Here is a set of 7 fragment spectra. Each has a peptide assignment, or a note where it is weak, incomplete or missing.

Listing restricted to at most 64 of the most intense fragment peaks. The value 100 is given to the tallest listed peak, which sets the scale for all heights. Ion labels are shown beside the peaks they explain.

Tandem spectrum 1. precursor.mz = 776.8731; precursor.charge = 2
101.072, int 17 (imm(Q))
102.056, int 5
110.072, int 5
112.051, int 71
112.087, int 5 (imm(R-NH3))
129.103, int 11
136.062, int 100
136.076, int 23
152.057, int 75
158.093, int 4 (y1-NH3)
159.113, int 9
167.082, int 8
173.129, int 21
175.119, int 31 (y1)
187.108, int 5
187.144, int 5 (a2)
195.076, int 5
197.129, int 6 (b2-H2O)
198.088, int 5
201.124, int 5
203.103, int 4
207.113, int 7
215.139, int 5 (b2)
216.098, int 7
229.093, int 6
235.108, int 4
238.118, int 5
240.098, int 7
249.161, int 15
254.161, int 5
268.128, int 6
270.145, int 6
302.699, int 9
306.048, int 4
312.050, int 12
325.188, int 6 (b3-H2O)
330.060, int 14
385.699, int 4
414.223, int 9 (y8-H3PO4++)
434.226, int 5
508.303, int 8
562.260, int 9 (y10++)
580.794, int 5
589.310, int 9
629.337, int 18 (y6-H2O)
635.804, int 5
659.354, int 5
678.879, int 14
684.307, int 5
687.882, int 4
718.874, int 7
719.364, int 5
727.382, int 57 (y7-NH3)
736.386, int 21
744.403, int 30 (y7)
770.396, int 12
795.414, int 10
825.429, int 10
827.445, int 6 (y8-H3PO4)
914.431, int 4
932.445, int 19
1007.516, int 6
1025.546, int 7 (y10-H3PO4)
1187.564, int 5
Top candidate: LTQSPTT[Phospho]PSNASIR, probability 0.85

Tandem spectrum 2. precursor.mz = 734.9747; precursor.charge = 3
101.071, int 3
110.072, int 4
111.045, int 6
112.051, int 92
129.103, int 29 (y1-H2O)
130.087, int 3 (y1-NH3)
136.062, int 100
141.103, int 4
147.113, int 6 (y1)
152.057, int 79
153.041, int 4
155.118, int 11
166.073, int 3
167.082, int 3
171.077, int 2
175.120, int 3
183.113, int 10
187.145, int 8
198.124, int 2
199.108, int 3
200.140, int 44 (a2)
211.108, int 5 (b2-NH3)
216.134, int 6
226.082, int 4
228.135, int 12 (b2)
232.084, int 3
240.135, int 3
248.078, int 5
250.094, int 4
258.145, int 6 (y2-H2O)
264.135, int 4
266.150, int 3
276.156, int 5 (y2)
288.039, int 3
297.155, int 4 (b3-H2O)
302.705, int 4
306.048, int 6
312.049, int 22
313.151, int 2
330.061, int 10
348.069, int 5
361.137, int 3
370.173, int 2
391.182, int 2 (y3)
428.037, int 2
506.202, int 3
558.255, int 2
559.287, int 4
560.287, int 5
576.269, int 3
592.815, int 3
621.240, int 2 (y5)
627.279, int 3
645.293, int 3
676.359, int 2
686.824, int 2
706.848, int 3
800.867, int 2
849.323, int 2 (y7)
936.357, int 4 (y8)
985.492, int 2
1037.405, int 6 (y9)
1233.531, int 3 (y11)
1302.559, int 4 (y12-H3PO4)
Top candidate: NLSTGDSKS[Phospho]PVTSNNDDDEK, probability 0.65; alternatively NLS[Phospho]TGDSKSPVTSNNDDDEK, probability 0.20; alternatively NLSTGDS[Phospho]KSPVTSNNDDDEK, probability 0.10; alternatively NLST[Phospho]GDSKSPVTSNNDDDEK, probability 0.05

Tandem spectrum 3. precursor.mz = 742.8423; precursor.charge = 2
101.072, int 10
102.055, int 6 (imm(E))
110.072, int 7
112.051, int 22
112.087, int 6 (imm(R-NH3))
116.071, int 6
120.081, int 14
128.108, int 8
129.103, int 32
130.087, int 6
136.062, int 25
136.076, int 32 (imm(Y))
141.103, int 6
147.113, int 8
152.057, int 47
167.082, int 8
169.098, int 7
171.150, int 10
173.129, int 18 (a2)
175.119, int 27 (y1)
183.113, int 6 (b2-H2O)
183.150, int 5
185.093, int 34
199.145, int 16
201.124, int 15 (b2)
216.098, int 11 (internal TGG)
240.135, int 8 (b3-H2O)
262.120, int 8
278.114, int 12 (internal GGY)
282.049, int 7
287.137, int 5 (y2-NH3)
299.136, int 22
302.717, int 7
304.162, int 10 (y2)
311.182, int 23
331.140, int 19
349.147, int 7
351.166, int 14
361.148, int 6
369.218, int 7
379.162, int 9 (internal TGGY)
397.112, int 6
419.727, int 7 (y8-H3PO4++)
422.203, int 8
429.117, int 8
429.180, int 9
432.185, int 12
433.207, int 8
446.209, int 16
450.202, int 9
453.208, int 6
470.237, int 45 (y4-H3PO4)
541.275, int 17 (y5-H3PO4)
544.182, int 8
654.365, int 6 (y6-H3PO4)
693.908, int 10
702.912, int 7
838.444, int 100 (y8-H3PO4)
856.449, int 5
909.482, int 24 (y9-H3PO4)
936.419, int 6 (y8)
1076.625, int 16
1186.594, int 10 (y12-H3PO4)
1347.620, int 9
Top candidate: VTGGYAPSIAPS[Phospho]ER, probability 0.99

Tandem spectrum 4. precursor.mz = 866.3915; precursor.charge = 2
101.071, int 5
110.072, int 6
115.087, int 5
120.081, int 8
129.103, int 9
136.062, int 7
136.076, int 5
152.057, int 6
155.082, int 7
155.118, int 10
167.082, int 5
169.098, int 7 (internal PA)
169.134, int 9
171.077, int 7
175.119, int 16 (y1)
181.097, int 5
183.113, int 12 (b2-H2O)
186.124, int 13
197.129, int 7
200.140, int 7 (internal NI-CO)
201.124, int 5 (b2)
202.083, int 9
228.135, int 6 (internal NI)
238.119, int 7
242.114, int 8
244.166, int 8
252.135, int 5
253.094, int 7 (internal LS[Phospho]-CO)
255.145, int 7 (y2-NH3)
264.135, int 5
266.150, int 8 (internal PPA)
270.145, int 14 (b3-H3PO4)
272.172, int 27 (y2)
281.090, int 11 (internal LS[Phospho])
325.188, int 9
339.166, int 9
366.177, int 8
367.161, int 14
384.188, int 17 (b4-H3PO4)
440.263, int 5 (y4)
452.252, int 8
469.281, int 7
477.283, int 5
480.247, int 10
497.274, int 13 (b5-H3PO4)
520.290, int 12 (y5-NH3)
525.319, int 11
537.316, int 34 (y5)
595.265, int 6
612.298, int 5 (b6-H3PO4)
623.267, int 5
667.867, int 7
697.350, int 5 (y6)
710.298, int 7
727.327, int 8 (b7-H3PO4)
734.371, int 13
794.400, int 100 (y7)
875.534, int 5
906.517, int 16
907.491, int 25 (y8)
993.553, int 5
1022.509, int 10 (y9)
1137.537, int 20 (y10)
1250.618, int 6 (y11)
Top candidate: SLS[Phospho]NIDDIPC[Carbamidomethyl]PPAPR, probability 0.70; alternatively S[Phospho]LSNIDDIPC[Carbamidomethyl]PPAPR, probability 0.30

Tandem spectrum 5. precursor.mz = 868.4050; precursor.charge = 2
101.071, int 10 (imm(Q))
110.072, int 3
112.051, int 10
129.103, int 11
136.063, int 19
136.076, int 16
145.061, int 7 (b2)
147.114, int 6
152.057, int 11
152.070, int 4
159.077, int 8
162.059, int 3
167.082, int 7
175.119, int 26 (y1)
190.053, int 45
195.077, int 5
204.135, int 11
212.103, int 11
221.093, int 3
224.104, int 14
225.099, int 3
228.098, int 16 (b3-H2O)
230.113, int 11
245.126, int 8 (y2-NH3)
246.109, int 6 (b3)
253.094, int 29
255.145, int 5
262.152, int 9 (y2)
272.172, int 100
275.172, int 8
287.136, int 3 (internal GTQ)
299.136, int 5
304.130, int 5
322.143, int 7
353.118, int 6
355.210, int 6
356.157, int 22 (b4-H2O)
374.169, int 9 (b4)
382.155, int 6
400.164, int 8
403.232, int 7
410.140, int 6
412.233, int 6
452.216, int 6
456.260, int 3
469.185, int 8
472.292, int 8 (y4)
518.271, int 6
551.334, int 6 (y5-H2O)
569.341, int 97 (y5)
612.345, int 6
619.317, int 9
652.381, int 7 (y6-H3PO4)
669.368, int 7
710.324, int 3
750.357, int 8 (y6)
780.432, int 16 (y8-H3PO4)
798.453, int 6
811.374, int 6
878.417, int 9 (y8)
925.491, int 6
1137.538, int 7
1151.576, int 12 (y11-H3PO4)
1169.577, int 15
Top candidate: SGTQIDQQGAT[Phospho]PPLSR, probability 0.99

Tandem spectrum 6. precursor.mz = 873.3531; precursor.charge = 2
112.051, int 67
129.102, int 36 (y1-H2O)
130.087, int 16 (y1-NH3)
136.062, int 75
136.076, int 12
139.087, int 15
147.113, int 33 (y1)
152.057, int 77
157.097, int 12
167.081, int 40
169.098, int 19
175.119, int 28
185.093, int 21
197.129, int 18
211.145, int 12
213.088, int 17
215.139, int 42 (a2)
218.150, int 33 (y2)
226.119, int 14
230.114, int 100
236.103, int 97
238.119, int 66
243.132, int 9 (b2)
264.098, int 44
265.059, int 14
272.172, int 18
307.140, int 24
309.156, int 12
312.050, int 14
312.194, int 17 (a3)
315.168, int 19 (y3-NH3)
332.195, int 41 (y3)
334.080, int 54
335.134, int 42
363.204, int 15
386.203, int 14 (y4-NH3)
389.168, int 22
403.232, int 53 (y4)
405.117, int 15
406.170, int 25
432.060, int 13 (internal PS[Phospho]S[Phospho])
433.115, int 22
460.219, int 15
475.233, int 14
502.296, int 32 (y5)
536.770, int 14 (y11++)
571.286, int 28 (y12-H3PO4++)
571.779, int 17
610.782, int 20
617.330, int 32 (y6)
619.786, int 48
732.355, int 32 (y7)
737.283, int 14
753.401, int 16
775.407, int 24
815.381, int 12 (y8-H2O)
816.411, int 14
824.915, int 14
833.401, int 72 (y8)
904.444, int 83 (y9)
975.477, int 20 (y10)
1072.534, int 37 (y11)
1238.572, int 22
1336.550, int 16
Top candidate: ELPS[Phospho]S[Phospho]PAATDDVANAK, probability 0.99

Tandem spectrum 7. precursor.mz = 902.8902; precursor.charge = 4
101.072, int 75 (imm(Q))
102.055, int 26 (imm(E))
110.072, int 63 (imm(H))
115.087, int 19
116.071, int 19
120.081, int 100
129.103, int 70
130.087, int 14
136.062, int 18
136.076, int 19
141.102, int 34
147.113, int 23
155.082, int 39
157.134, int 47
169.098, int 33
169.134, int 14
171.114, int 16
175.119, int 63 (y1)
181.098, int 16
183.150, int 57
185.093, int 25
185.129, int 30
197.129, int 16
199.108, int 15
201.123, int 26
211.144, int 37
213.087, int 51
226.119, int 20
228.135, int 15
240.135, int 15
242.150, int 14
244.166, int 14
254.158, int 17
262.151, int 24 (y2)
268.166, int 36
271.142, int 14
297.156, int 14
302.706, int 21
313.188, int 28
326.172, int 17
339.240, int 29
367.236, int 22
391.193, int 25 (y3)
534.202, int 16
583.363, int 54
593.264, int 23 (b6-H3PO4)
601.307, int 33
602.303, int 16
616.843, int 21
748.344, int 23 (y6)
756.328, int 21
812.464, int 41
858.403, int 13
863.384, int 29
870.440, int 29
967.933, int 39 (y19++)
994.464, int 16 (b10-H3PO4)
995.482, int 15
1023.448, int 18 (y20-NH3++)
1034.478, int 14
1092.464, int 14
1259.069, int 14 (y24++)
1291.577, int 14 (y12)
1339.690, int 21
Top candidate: GTHDS[Phospho]ISSVQPDLEQPSHAGGHGSNGIDELDESR, probability 0.35; alternatively GT[Phospho]HDSISSVQPDLEQPSHAGGHGSNGIDELDESR, probability 0.20; alternatively GTHDSISS[Phospho]VQPDLEQPSHAGGHGSNGIDELDESR, probability 0.15; alternatively GTHDSIS[Phospho]SVQPDLEQPSHAGGHGSNGIDELDESR, probability 0.15

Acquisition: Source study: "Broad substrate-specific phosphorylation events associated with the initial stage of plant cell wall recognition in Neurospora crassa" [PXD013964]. The biological source of the sample is Neurospora crassa. The protease used was trypsin. Source instrument: Q Exactive.